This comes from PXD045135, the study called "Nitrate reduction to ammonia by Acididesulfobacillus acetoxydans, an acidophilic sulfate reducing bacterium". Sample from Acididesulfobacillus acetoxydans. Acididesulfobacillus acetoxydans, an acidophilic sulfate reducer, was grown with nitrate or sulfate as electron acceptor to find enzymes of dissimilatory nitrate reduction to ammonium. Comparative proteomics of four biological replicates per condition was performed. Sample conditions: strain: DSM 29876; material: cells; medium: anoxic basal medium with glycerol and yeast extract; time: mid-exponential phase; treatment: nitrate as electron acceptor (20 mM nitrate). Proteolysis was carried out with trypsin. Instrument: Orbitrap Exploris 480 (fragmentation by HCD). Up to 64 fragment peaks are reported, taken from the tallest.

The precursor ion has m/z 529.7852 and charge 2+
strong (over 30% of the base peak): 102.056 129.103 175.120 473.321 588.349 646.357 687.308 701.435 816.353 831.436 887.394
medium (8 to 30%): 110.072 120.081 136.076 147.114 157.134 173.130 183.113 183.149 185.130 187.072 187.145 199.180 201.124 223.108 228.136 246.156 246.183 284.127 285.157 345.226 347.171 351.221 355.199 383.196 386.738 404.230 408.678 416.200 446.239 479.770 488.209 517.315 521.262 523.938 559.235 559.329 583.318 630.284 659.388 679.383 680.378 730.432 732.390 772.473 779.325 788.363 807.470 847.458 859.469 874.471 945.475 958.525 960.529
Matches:
1. LNGQSLVGDR (99%)
PTMs: none
Elemental formula: C43H75N15O16
Monoisotopic mass: 1057.5516 Da
Backbone bonds with an ion: 8 of 9
Source protein: L-serine dehydratase (DEACI_0848, A0A8S0VY86)
Residues: 79-88
Observed mass: 1057.556 Da
Order not fixed by the main ion series: G8-D9
Peak annotations: y1 175.120 | b2 228.136 | b3 285.157 | y3 347.171 | y4 446.239 | y5 559.329 | y6 646.357 | y8 831.436 | y9 945.475
Likely interfering peptide: TRDDAAGEALDKVAR, 3+, precursor 529.94. Ions: y2 246.156 | y3 345.226 | y4 473.321 | y5 588.349 | b7 687.308 | y6 701.435 | y7 772.473 | b8 816.353 | b9 887.394